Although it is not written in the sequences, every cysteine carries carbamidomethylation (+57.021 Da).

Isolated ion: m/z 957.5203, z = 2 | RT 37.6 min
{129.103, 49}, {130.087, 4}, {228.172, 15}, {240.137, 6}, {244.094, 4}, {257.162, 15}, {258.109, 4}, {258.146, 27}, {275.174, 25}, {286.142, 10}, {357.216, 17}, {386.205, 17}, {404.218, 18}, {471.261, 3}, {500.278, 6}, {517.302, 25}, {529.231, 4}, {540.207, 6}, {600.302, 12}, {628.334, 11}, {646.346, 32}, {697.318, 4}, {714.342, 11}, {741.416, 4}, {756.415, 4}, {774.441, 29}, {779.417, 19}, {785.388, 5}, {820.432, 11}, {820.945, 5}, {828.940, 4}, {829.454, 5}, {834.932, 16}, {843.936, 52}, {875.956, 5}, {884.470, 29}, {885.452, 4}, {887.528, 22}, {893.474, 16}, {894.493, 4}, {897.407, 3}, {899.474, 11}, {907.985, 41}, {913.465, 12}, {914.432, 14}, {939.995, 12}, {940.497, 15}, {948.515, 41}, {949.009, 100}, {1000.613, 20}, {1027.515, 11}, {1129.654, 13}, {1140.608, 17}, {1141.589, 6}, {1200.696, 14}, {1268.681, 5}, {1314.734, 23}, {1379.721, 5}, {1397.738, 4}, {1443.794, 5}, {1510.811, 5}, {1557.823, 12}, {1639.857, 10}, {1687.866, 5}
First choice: VKENENAELLKELEQK
Confidence in the match: confident, 99%
Mods: none | Theoretical neutral mass: 1913.0106 Da | Precursor error: +8.1 ppm | Share of listed intensity explained: 87% | Backbone bonds with an ion: 15 of 15 | Source protein: Coiled-coil domain-containing protein 92 (CCDC92, Q53HC0) | Protein positions: 97-112 | Residues the ladder does not order: none
Explained peaks:
- 275.174: y2
- 404.218: y3
- 517.302: y4
- 646.346: y5
- 774.441: y6
- 887.528: y7
- 1000.613: y8
- 1129.654: y9
- 1200.696: y10
- 1314.734: y11
- 1443.794: y12
- 1557.823: y13
- 779.417: y13(2+)
- 843.936: y14(2+)
- 907.985: y15(2+)
- 228.172: b2
- 357.216: b3
- 471.261: b4
- 600.302: b5
- 714.342: b6
- 785.388: b7
- 914.432: b8
- 1027.515: b9
- 1140.608: b10
- 1268.681: b11
- 1397.738: b12
- 1510.811: b13
- 1639.857: b14
- 820.432: b14(2+)
- 884.470: b15(2+)
- 129.103: y1-H2O
- 130.087: y1-NH3
- 257.162: y2-H2O
- 258.146: y2-NH3
- 386.205: y3-H2O
- 500.278: y4-NH3
- 628.334: y5-H2O
- 834.932: y14-H2O(2+)
- 899.474: y15-NH3(2+)
- 697.318: b6-NH3
- 897.407: b8-NH3
- 1379.721: b12-H2O
- 875.956: b15-NH3(2+)
- 948.515: prec-H2O(2+)
- 949.009: prec-NH3(2+)
- 244.094: internal EN
- 258.109: internal EQ

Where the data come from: Sample from Homo sapiens. Digestion: trypsin. Peptides were fragmented with HCD.